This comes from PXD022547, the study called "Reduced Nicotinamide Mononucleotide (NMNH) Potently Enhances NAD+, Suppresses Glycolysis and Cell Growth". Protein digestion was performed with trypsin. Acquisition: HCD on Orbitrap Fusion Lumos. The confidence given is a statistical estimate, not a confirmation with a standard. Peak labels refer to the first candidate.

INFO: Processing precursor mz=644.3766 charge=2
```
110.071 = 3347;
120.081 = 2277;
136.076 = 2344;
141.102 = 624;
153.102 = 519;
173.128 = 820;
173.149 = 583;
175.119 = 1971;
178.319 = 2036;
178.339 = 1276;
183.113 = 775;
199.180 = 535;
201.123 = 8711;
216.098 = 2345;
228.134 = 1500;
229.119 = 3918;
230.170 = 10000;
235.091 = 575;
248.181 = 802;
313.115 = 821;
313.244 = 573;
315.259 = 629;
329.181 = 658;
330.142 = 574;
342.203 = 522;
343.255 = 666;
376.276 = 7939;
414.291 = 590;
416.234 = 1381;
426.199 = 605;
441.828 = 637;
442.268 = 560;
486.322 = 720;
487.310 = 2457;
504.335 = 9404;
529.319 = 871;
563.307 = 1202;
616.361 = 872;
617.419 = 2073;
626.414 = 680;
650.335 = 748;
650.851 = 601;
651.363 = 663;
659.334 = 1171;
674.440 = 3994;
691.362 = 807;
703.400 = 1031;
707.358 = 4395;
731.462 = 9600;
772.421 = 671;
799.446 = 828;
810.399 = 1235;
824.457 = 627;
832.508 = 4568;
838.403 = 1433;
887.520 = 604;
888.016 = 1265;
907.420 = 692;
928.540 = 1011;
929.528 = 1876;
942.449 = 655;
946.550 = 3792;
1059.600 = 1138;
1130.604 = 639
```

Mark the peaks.
376.28 -> y1, 504.34 -> y2, 617.42 -> y3, 674.44 -> y4, 731.46 -> y5, 832.51 -> y6, 946.55 -> y7, 229.12 -> b2, 342.20 -> b3, 486.32 -> y2-H2O, 487.31 -> y2-NH3, 928.54 -> y7-H2O, 929.53 -> y7-NH3, 201.12 -> a2, 216.10 -> int(NT), 228.13 -> int(LN), 329.18 -> int(LNT), 330.14 -> int(NTGG), 442.27 -> int(LLNT), 230.17 -> whole tag

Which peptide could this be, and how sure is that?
{"DLLNTGGIQK(tmt)": "secure, 99%"}

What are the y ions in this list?
y1, y2, y3, y4, y5, y6 and y7.

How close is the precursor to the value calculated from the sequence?
By calculation the m/z is 644.3771, which means an error of -0.8 ppm.

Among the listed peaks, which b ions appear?
b2 and b3.